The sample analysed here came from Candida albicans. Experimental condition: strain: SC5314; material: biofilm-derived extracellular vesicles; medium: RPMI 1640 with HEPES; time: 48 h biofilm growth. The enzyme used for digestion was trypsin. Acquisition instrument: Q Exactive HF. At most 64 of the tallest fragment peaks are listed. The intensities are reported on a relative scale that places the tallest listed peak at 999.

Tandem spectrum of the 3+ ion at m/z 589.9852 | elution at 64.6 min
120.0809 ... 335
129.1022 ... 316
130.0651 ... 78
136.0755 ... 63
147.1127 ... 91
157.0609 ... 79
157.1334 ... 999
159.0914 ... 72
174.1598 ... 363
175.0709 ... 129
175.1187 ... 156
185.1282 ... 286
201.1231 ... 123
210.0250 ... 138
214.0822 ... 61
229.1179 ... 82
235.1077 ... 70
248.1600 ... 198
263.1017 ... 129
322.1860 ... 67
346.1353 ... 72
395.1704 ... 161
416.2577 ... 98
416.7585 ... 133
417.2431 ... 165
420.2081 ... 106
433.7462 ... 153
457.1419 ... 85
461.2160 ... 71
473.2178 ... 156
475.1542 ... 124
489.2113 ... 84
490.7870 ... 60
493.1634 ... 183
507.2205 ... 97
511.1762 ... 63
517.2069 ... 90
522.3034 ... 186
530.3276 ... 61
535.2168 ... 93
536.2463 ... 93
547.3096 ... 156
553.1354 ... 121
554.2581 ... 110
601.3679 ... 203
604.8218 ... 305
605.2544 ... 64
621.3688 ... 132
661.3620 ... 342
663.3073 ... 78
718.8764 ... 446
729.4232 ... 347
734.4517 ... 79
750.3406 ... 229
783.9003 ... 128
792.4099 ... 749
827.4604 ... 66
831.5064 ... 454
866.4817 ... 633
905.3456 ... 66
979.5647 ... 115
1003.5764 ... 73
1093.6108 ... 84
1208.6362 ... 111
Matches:
1. AIFDIDNIHQAIIER	99%
Formula: C79H126N22O24
Calculated monoisotopic mass: 1766.9315 Da
Mass error: +1.3 ppm
Matched intensity: 55%
Cleavages seen: 12 of 14
Species: Candida albicans
What each peak is:
* 120.0809 = Imm-F
* 157.1334 = a2
* 175.1187 = y1
* 185.1282 = b2
* 201.1231 = int DI-CO
* 229.1179 = int DI
* 235.1077 = int FD-CO
* 263.1017 = int FD
* 417.2431 = y3
* 433.7462 = y7^2
* 530.3276 = y4
* 547.3096 = y9^2
* 601.3679 = y5
* 604.8218 = y10^2
* 661.3620 = y11^2
* 718.8764 = y12^2
* 729.4232 = y6
* 783.9003 = y13-NH3^2
* 792.4099 = y13^2
* 866.4817 = y7
* 979.5647 = y8
* 1093.6108 = y9
* 1208.6362 = y10